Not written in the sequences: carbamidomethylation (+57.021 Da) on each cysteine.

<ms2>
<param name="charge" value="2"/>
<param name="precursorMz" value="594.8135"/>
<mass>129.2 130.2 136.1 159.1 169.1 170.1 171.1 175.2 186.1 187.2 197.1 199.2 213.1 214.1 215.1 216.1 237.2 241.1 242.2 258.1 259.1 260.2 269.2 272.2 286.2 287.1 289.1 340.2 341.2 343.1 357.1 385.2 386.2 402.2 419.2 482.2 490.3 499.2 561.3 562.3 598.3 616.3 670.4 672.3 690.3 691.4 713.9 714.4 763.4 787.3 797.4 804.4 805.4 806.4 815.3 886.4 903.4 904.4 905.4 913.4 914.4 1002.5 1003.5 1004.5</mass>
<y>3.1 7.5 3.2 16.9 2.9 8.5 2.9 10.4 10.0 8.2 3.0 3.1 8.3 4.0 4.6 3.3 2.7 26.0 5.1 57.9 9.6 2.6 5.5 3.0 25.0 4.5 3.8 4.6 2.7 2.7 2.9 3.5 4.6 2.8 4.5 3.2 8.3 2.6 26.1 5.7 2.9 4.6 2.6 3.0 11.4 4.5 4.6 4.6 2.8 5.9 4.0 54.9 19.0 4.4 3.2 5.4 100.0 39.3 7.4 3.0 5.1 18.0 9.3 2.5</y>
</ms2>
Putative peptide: WVVNEAALMR, high
Elemental formula: C53H85N15O14S
Matched intensity: 67%
From protein: Aminotransferase, class V (Tery_0185, Q119Z8)
Stretches of unproven order: L8-M9
Marked peaks:
175.2  y1
258.1  a2
286.2  b2
289.1  y2-NH3
357.1  a3
385.2  b3
402.2  y3-NH3
419.2  y3
482.2  b4-NH3
490.3  y4
499.2  b4
561.3  y5
562.3  y5+i
672.3  y6-H2O
690.3  y6
691.4  y6+i
787.3  y7-NH3
804.4  y7
805.4  y7+i
886.4  y8-NH3
903.4  y8
904.4  y8+i
1002.5  y9
1003.5  y9+i

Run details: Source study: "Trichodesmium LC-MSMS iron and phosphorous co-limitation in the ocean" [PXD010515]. This sample is of Trichodesmium erythraeum IMS101 origin. Conditions of this sample: strain: IMS101. Proteolysis was carried out with trypsin. The data come from Orbitrap Fusion. Fragment m/z values are accurate only to about 0.5.